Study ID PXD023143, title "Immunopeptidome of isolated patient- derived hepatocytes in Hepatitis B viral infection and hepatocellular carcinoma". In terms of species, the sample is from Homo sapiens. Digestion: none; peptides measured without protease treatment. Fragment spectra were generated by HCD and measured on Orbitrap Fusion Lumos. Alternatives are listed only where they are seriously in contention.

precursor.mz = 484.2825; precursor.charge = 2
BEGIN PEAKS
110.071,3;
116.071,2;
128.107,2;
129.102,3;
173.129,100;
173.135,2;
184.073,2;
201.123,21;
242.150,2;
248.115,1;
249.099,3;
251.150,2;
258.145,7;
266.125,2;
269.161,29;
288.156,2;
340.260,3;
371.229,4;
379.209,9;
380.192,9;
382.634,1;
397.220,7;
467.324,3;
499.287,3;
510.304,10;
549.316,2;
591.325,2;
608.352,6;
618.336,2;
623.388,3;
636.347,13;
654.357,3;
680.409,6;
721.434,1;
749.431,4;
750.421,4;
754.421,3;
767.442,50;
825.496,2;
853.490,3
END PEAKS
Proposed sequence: TVSGIIQHI
P(correct): 99%
Mods: none
Precursor mass error: +0.6 ppm
Explained intensity: 81%
Bond coverage: 6 of 8
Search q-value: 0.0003
Source protein: Heat shock 70 kDa protein 12B (HSPA12B, Q96MM6)
Residues: 460-468
Organism: Homo sapiens
Observed mass: 966.550 Da
Interpreted peaks: y2 269.161, y3 397.220, y4 510.304, y5 623.388, y6 680.409, y7 767.442, b2 201.123, b3 288.156, y2-H2O 251.150, y3-H2O 379.209, y3-NH3 380.192, y7-H2O 749.431, y7-NH3 750.421, a2 173.129, IQ internal 242.150, SGI internal 258.145, QH internal 266.125, SGII internal 371.229, immonium H 110.071